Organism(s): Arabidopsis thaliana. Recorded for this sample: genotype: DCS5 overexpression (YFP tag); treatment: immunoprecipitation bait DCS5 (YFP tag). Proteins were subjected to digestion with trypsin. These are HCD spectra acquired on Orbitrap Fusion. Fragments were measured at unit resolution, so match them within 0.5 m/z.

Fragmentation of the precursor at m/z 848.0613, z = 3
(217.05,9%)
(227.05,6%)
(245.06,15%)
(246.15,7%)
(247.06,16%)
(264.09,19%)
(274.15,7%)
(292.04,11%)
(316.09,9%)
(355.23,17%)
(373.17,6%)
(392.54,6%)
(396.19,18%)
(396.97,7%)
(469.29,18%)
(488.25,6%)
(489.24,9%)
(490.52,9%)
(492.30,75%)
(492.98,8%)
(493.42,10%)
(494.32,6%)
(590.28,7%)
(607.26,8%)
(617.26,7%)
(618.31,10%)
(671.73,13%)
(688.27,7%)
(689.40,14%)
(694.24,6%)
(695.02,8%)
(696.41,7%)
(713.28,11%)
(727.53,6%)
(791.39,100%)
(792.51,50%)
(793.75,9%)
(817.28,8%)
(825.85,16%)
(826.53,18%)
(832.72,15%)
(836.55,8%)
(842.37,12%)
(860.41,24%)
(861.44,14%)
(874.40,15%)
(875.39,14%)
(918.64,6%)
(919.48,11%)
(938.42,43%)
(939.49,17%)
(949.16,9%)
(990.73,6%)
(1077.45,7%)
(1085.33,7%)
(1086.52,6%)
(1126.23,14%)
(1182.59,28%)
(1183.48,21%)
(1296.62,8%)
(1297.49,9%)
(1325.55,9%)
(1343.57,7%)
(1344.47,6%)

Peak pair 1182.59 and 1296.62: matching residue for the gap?
gap=114.03; residue=asparagine (N); residue mass=114.04

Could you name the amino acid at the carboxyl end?
Arginine (R).

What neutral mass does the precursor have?
2541.162 Da = 3 × (m/z − 1.00728).

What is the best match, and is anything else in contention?
QYVDEAWPEKNPFFPSDPYGR
Assignment confidence: high
Not ruled out: none

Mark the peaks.
a2 264.09, b2-H2O 274.15, b2 292.04, b3-H2O 373.17, y7(2+) 396.19, b4-H2O 488.25, b4-NH3 489.24, y4 492.30, y5-NH3 590.28, y5 607.26, b5-H2O 617.26, b5-NH3 618.31, b11-H2O(2+) 671.73, b6-H2O 688.27, b6-NH3 689.40, y6 694.24, y12(2+) 713.28, y7 791.39, y7 M+1 792.51, y14(2+) 825.85, p-H2O(3+) 842.37, b7-H2O 874.40, y8 938.42, y8 M+1 939.49, y19(2+) 1126.23, y10 1182.59, y10 M+1 1183.48, y11 1296.62, b11-NH3 1343.57, b11-NH3 M+1 1344.47

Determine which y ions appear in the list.
y4, y5, y6, y7, y8, y10, y11, y12, y14 and y19.

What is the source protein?
Glutathione S-transferase U20 (GSTU20, Q8L7C9), residues 72 to 92.

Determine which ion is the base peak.
m/z 791.39 is assigned as y7, that is, the last 7 residues (PSDPYGR), charge 1+.

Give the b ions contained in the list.
b2.